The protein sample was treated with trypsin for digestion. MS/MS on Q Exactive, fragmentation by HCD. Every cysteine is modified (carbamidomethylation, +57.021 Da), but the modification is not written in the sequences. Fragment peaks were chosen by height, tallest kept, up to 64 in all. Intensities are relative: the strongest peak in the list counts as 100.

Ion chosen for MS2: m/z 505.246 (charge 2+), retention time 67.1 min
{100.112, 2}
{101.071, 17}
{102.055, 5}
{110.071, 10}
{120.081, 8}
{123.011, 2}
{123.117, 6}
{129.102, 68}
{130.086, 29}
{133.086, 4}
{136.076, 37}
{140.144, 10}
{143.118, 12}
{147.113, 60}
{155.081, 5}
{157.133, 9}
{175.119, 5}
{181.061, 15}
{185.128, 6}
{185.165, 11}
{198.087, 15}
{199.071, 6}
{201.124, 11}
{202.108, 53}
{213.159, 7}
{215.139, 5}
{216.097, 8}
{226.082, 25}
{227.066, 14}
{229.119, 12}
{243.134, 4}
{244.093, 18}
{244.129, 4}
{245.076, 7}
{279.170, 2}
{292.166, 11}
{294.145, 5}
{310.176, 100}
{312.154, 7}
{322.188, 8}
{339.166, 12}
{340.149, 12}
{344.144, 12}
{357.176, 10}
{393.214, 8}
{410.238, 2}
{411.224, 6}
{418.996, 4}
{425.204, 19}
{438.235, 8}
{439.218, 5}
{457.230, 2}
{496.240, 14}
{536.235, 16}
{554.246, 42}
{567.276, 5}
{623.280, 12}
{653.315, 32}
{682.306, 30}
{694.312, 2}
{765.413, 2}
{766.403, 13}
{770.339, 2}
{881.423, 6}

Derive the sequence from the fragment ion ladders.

The precursor ion at m/z 505.246 carries charge 2+, so its neutral mass is 1008.477 Da.

y ions read from the C-terminal end; the starting point is water plus a proton (19.018):
y1 147.113: +128.095 = K
y2 310.176: +163.063 = Y
y3 425.204: +115.028 = D
y4 554.246: +129.042 = E
y5 653.315: +99.069 = V
y6 766.403: +113.088 = L/I
y7 881.423: +115.020 = D
Delta (MH+ - last y): 128.06 = Q

b-ion series, N-terminus onward, starting at 1.007 (a proton):
b2 244.093: +243.086 = a gap that fits D + Q, or E + N, or G + W (order open)
b3 357.176: +113.083 = L/I

The matching sequence is QDLVEDYK, which has a calculated mass of 1008.476 Da. The steps do not tell L from I, so the letters chosen there are not shown by the ladders.

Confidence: near certain
Identified fragments:
m/z 101.07: a1
m/z 102.06: Imm-E
m/z 129.10: y1-H2O
m/z 130.09: y1-NH3
m/z 136.08: Imm-Y
m/z 147.11: y1
m/z 185.17: int LV-CO
m/z 201.12: int DL-CO
m/z 213.16: int LV
m/z 216.10: a2
m/z 226.08: b2-H2O
m/z 227.07: b2-NH3
m/z 229.12: int DL
m/z 244.09: b2
m/z 245.08: int ED
m/z 292.17: y2-H2O
m/z 310.18: y2
m/z 339.17: b3-H2O
m/z 340.15: b3-NH3
m/z 344.14: int VED
m/z 357.18: b3
m/z 425.20: y3
m/z 438.24: b4-H2O
m/z 439.22: b4-NH3
m/z 457.23: int DLVE
m/z 496.24: precursor-H2O++
m/z 536.24: y4-H2O
m/z 554.25: y4
m/z 567.28: b5-H2O
m/z 653.32: y5
m/z 682.31: b6-H2O
m/z 766.40: y6
m/z 881.42: y7